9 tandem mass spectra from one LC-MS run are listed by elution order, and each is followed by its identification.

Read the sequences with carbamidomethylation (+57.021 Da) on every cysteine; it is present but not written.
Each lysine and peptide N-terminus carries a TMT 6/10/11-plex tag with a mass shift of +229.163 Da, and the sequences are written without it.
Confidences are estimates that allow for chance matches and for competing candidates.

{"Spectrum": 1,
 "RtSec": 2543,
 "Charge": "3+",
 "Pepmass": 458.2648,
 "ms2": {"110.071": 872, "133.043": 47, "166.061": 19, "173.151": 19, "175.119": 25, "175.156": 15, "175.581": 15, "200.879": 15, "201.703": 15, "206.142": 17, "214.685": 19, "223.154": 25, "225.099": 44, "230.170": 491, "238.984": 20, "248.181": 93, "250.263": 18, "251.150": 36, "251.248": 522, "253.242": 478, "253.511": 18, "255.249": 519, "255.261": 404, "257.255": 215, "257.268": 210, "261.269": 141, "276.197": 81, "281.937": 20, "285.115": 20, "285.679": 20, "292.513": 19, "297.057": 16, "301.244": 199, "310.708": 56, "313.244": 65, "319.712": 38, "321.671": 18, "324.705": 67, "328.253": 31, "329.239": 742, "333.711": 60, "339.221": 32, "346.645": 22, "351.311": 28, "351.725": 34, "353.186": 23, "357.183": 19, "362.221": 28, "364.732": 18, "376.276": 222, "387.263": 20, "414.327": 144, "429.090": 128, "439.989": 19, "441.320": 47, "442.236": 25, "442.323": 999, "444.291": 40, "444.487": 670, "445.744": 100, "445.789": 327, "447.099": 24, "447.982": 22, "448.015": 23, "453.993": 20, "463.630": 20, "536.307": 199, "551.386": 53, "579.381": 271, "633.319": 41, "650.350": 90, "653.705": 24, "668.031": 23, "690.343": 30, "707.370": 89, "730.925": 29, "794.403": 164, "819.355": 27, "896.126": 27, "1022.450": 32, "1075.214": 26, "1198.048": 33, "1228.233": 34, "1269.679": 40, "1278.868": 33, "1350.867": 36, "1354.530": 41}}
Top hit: VIHSGNCK
Match confidence: 99%
Not ruled out: nothing close
Formula: C53[13C]8H103N15[15N]2O16S; Backbone bonds with an ion: 7 of 7; From protein: Zgc:194887 (A0A3Q2EEH6); Residues: 268-275
Fragment ions:
ion	m/z
immonium H	110.071
immonium C(cam)	133.043
int(IH-CO)	223.154
int(HS)	225.099
intact tag	230.170
int(IH)	251.150
a1	301.244
b4-H2O^2+	324.705
b1	329.239
b4^2+	333.711
b5^2+	362.221
y1	376.276
a2	414.327
b2	442.323
y2	536.307
a3	551.386
b3	579.381
y3-NH3	633.319
y3	650.350
y4-NH3	690.343
y4	707.370
y5	794.403

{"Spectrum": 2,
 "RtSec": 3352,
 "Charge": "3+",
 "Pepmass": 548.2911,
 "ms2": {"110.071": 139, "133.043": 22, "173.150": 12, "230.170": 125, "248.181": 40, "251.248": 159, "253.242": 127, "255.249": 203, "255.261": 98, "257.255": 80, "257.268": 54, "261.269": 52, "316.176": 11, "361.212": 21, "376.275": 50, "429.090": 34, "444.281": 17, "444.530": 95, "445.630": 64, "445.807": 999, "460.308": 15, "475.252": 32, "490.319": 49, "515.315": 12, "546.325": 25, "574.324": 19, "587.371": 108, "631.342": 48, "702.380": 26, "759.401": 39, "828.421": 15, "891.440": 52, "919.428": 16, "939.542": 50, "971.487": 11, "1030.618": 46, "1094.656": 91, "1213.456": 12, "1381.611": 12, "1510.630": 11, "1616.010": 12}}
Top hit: MNVGAGCHPNK
Match confidence: 99%
Not ruled out: nothing close
Formula: C63[13C]8H117N19[15N]2O19S2; Backbone bonds with an ion: 10 of 10; From protein: Calponin-homology (CH) domain-containing protein (A0A3Q2E459); Residues: 594-604
Fragment ions:
ion	m/z
immonium H	110.071
immonium C(cam)	133.043
intact tag	230.170
b1	361.212
y1	376.275
b2	475.252
y2	490.319
a3	546.325
b3	574.324
y3	587.371
b4	631.342
b5	702.380
b6	759.401
a7	891.440
b7	919.428

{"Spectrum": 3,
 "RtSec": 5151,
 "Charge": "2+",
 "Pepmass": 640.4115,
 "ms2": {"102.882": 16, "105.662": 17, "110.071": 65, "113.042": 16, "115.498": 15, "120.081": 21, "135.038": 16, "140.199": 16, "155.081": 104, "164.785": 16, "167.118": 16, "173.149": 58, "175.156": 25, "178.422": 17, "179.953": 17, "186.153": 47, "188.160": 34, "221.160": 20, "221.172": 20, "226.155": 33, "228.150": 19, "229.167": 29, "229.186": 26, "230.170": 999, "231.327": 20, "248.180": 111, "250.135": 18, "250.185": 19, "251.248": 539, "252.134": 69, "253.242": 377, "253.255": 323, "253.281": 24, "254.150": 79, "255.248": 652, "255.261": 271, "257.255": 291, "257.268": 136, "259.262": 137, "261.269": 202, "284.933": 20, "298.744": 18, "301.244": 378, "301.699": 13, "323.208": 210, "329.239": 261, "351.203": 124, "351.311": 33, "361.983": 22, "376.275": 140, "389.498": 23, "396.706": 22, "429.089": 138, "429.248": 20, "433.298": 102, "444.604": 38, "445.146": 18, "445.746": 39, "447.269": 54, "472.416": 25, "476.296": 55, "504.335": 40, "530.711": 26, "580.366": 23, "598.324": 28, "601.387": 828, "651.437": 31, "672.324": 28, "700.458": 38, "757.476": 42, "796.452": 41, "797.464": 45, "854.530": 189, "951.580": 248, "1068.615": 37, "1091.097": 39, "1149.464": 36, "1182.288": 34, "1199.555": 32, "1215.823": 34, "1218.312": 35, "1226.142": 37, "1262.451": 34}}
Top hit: VPPGVPAGK
Match confidence: 99%
Not ruled out: nothing close
Formula: C54[13C]8H104N12[15N]2O14; Backbone bonds with an ion: 8 of 8; From protein: Collagen, type VI, alpha 1 (A0A3Q2E7W9); Residues: 846-854
Fragment ions:
ion	m/z
intact tag	230.170
int(PPG)	252.134
int(PGV)	254.150
a1	301.244
b1	329.239
int(PPGV)	351.203
y1	376.275
y2	433.298
y8^2+	476.296
y3	504.335
b4	580.366
y4	601.387
y5	700.458
y6	757.476
y7	854.530
y8	951.580

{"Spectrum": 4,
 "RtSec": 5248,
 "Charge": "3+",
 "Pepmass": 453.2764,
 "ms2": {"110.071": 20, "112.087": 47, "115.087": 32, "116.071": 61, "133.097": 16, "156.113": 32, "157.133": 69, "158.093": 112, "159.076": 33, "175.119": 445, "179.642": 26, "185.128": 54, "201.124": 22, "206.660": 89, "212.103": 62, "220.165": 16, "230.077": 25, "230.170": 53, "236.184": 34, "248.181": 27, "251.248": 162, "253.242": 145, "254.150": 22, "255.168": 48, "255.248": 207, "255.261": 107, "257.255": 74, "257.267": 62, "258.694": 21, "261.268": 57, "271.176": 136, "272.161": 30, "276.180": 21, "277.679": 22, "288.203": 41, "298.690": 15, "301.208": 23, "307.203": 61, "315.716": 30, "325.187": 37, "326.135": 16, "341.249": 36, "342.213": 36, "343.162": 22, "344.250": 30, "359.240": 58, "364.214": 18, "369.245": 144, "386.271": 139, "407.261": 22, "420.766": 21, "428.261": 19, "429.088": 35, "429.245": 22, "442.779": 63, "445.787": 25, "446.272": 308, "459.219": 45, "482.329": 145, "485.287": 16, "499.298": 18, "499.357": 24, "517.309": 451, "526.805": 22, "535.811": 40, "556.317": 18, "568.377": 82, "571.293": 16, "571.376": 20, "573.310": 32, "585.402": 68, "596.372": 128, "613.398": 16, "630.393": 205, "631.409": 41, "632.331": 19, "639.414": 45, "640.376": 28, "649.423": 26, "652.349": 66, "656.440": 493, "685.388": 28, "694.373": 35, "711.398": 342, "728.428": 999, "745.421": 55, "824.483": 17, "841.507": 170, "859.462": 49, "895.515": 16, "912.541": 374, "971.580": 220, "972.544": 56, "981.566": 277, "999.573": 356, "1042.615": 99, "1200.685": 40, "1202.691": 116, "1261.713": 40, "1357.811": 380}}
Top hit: RLNDLASAIR
Match confidence: 99%
Not ruled out: nothing close
Formula: C55[13C]4H105N18[15N]O17; Backbone bonds with an ion: 9 of 9
Fragment ions:
ion	m/z
immonium R-NH3	112.087
int(LA-CO)	157.133
y1-NH3	158.093
int(AS)	159.076
y1	175.119
int(LA)	185.128
int(ND)	230.077
intact tag	230.170
int(LAS-H2O)	254.150
y2-NH3	271.176
int(LAS)	272.161
y2	288.203
b3-NH3^2+	298.690
b3^2+	307.203
y3-NH3	342.213
int(LND)	343.162
y3	359.240
b1	386.271
y4-H2O	428.261
y4-NH3	429.245
y4	446.272
b2-NH3	482.329
y5-H2O	499.298
b2	499.357
y5	517.309
b8-H2O^2+	526.805
b8^2+	535.811
a3	585.402
b3-NH3	596.372
b3	613.398
y6	630.393
b4-NH3	711.398
b4	728.428
y7	745.421
b5-NH3	824.483
b5	841.507
y8	859.462
b6-NH3	895.515
b6	912.541
a7	971.580
y9	972.544
b7-H2O	981.566
b7	999.573
p	1357.811

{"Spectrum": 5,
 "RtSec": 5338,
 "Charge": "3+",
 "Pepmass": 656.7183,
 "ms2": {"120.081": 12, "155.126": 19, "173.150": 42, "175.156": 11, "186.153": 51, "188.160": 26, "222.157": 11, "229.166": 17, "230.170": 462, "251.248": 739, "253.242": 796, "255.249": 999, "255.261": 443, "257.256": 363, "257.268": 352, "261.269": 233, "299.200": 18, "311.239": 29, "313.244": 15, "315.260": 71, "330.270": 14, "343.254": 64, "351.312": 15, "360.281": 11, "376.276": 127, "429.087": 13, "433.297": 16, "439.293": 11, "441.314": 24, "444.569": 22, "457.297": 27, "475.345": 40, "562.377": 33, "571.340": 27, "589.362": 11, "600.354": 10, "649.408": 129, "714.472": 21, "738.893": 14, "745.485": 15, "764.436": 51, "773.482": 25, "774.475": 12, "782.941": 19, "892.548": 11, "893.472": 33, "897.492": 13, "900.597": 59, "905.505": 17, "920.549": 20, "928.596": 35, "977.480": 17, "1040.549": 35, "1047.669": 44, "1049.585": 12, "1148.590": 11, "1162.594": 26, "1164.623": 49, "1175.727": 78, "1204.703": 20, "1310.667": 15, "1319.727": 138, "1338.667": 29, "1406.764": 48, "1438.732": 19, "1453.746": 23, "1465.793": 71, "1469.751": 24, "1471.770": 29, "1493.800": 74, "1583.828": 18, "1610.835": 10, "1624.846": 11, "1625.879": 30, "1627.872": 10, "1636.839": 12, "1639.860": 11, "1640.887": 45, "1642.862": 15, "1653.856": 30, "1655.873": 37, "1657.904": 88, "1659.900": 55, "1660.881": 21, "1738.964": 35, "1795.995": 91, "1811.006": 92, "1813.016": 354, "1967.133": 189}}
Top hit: LNNKFEDSSVK
Match confidence: 90%
Not ruled out: nothing close
Formula: C79[13C]12H149N18[15N]3O26; Backbone bonds with an ion: 10 of 10
Fragment ions:
ion	m/z
immonium F	120.081
intact tag	230.170
a1	315.260
b1	343.254
y1	376.276
b2	457.297
y2	475.345
y3	562.377
b3	571.340
y4	649.408
b9-NH3^2+	738.893
y5	764.436
y6	893.472
a4	900.597
b4	928.596
y7	1040.549
b6	1204.703
b7	1319.727
b8	1406.764
b9	1493.800
y10	1625.879

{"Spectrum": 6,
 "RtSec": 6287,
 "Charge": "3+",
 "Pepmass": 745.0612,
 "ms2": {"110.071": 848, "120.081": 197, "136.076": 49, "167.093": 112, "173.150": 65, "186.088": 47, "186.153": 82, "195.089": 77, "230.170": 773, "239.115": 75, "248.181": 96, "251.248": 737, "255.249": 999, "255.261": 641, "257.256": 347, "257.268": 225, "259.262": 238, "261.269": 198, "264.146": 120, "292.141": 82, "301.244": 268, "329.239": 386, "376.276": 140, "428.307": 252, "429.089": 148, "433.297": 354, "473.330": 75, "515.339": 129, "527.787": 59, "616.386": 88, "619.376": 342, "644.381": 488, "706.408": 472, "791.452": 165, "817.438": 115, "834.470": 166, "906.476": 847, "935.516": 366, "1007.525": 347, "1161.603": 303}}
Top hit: VVSEFDTPGHTQSWGK
Match confidence: 99%
Not ruled out: nothing close
Formula: C95[13C]8H155N23[15N]2O30; Backbone bonds with an ion: 14 of 15
Fragment ions:
ion	m/z
immonium H	110.071
immonium F	120.081
int(GH-CO)	167.093
int(GH)	195.089
intact tag	230.170
int(HT)	239.115
int(PGH)	292.141
a1	301.244
b1	329.239
y1	376.276
b2	428.307
y2	433.297
b3	515.339
y7-H2O^2+	527.787
a4	616.386
y3	619.376
b4	644.381
y4	706.408
b5	791.452
y5-NH3	817.438
y5	834.470
b6	906.476
y6	935.516
b7	1007.525
b9	1161.603

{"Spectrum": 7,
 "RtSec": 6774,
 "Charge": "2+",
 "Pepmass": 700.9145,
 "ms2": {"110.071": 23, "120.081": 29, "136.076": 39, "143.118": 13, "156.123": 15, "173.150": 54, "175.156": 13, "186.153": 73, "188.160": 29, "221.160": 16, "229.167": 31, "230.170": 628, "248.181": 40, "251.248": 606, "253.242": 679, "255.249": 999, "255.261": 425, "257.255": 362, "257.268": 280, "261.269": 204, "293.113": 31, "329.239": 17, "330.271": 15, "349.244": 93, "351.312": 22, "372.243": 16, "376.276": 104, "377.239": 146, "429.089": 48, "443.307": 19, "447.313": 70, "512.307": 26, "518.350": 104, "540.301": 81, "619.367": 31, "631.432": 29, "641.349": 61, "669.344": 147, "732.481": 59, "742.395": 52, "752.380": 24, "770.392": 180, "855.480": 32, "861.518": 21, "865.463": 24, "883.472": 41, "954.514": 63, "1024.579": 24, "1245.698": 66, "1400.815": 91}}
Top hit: FYETIAAK
Match confidence: 99%
Not ruled out: nothing close
Formula: C61[13C]8H107N11[15N]2O17; Backbone bonds with an ion: 7 of 7
Fragment ions:
ion	m/z
immonium F	120.081
immonium Y	136.076
intact tag	230.170
a1	349.244
y1	376.276
b1	377.239
y2	447.313
a2	512.307
y3	518.350
b2	540.301
y4	631.432
a3	641.349
b3	669.344
y5	732.481
a4	742.395
b4-H2O	752.380
b4	770.392
a5	855.480
y6	861.518
b5-H2O	865.463
b5	883.472
b6	954.514
y7	1024.579
p	1400.815

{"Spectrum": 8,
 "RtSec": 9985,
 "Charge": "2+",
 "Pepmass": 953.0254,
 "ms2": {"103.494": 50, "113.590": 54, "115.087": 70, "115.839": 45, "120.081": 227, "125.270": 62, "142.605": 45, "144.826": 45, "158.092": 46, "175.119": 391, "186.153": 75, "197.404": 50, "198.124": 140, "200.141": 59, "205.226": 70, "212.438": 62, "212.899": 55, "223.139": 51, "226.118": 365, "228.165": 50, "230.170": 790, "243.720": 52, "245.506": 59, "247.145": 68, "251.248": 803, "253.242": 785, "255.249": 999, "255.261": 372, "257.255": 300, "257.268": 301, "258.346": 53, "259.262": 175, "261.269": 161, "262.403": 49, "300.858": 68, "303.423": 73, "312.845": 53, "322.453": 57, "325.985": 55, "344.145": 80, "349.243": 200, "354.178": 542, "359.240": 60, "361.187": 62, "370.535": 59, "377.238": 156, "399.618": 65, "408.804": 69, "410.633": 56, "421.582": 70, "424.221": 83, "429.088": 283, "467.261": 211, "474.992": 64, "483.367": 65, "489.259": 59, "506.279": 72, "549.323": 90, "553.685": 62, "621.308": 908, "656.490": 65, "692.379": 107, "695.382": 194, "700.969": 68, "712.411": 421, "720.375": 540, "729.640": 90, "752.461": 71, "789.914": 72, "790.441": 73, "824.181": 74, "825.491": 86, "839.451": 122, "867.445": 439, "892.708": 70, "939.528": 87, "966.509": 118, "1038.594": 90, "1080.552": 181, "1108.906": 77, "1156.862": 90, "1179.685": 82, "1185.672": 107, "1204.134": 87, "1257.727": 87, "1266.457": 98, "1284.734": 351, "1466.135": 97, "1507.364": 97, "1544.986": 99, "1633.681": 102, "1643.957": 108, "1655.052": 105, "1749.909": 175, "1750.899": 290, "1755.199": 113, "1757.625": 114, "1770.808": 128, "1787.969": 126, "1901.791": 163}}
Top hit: FEDVFVNIPQQLAR
Match confidence: 99%
Not ruled out: nothing close
Formula: C85[13C]4H138N21[15N]O24; Backbone bonds with an ion: 10 of 13
Fragment ions:
ion	m/z
immonium F	120.081
y1-NH3	158.092
y1	175.119
intact tag	230.170
int(EDV)	344.145
a1	349.243
int(PQQ)	354.178
y3	359.240
int(FVN)	361.187
b1	377.238
int(IPQQ)	467.261
b2	506.279
b3	621.308
a4	692.379
y6-NH3	695.382
y6	712.411
b4	720.375
y7	825.491
a5	839.451
b5	867.445
y8	939.528
b6	966.509
y9	1038.594
b7	1080.552
y10	1185.672
y11	1284.734

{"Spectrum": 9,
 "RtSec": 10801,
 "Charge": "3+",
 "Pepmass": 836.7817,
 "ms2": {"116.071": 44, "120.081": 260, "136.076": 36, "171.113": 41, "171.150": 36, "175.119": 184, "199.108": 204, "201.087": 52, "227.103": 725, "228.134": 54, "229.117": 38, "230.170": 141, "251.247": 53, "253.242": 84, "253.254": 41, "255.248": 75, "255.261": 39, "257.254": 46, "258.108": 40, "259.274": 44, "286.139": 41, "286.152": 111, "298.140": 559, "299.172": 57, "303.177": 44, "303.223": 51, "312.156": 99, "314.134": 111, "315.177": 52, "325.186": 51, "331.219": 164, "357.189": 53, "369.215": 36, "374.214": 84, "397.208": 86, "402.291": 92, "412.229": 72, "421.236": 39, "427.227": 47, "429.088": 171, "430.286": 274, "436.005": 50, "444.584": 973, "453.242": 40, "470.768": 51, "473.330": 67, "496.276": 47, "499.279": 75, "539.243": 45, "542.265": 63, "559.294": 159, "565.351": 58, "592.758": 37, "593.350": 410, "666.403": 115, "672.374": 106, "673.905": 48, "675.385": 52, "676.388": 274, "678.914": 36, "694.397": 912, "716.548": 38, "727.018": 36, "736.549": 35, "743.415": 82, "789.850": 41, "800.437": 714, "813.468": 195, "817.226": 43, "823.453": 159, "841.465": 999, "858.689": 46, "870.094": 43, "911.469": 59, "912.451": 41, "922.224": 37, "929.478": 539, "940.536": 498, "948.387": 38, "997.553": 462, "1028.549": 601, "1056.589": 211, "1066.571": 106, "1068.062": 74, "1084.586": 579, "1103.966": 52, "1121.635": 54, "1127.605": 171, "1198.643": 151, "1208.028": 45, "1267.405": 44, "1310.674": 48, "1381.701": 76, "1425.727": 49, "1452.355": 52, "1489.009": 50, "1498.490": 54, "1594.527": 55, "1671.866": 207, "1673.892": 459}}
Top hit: TVYTFVGSPEAVVEGALNAAQR
Match confidence: 99%
Not ruled out: nothing close
Formula: C109[13C]4H179N28[15N]O35; Backbone bonds with an ion: 19 of 21; From protein: Formimidoyltransferase-cyclodeaminase (A0A3Q2GP33); Residues: 47-68
Fragment ions:
ion	m/z
immonium F	120.081
immonium Y	136.076
int(AV)	171.113
y1	175.119
int(PE-CO)	199.108
int(EA)	201.087
int(PE)	227.103
int(LN)	228.134
int(VE)	229.117
intact tag	230.170
int(EGA)	258.108
int(VEG)	286.139
y2-NH3	286.152
int(PEA)	298.140
int(ALN)	299.172
y2	303.177
a1	303.223
int(SPE)	314.134
b1	331.219
y3-NH3	357.189
y3	374.214
int(PEAV)	397.208
a2	402.291
b2	430.286
int(PEAVV)	496.276
y5-NH3	542.265
y5	559.294
a3	565.351
b3	593.350
a4	666.403
y6	672.374
b4-H2O	676.388
b4	694.397
y7	743.415
y8	800.437
a5	813.468
b5-H2O	823.453
b5	841.465
y9-H2O	911.469
y9-NH3	912.451
y9	929.478
b6	940.536
b7	997.553
y10	1028.549
a8	1056.589
b8-H2O	1066.571
b8	1084.586
y11	1127.605
y12	1198.643
b10	1310.674

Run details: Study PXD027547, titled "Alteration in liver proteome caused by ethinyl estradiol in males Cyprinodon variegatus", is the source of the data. The sample was taken from Cyprinodon variegatus. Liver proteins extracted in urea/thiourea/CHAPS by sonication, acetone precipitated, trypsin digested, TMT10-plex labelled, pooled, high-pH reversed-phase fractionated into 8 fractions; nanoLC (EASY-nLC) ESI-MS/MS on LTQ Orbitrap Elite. Sample details: run type: fraction series; material: liver; sex: male; TMT mix: 5 ethinyl estradiol 100 ng/L pools and 5 solvent control (DMSO) pools; time: 7 days exposure. For digestion, trypsin was used. Mass spectrometer: LTQ Orbitrap Elite.